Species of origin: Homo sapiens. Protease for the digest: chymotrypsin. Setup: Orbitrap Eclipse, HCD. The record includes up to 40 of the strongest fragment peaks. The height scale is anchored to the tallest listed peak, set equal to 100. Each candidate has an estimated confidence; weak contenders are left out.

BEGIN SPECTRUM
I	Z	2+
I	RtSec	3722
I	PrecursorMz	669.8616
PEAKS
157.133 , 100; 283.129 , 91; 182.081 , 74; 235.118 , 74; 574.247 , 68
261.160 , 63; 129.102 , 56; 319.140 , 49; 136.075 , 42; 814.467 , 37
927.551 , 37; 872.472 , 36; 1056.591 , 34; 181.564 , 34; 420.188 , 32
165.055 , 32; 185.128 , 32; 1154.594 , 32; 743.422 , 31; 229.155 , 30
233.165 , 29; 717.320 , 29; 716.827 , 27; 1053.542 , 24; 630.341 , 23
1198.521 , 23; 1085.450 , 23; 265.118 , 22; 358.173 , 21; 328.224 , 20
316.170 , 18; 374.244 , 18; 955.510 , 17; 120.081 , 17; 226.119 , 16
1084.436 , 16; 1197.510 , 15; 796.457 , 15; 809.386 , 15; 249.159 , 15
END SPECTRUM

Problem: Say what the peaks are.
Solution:
- y1, 182.08
- y2, 283.13
- y9, 1053.54
- y10, 1154.59
- b2, 185.13
- b8, 814.47
- b9, 927.55
- b10, 1056.59
- y2-H2O, 265.12
- b8-H2O, 796.46
- a2, 157.13
- imm. Y, 136.08

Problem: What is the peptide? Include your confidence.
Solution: {"ALTGTEKLIETY": "99%"}

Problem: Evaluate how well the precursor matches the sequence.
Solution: The deviation from the calculated m/z of 669.8612 is +0.6 ppm.

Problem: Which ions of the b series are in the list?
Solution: b2, b8, b9 and b10.

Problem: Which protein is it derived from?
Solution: Myelin proteolipid protein (PLP1, P60201), residues 39 to 50.

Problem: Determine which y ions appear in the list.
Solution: y1, y2, y9 and y10.